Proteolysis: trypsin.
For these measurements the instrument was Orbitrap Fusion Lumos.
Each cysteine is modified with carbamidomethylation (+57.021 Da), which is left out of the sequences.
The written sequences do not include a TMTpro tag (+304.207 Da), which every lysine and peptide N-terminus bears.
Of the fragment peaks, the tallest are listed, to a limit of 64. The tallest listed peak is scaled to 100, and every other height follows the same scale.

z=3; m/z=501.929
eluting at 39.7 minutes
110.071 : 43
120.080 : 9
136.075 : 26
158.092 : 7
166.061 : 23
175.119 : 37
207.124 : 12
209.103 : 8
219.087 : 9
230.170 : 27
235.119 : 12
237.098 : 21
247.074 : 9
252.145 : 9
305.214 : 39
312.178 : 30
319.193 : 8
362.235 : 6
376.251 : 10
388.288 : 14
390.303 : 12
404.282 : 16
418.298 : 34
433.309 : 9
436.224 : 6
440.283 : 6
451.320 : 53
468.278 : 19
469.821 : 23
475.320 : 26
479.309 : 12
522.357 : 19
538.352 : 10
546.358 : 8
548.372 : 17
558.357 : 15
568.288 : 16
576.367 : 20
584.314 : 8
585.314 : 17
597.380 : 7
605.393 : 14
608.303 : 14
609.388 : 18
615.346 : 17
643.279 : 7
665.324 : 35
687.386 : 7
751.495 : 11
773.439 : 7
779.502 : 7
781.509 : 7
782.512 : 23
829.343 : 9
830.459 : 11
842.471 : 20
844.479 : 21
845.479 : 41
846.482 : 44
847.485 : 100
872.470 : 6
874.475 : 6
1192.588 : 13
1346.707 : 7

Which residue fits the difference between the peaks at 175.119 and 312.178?
The observed gap, 137.059, agrees with the residue mass of histidine (H), 137.059.

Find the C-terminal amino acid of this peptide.
Arginine, written R.

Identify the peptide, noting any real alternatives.
VATVADTDDHR
Estimated confidence: 99%

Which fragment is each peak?
110.071: Imm-H | 305.214: tag ion | 175.119: y_1+ | 312.178: y_2+ | 475.320: b_2+ | 576.367: b_3+ | 548.372: a_3+ | 404.282: b_1+ | 558.357: b_3-H2O+ | 829.343: y_7+ | 158.092: y_1-NH3+ | 643.279: y_5+

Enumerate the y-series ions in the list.
y1, y2, y5 and y7.

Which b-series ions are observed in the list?
b1, b2 and b3.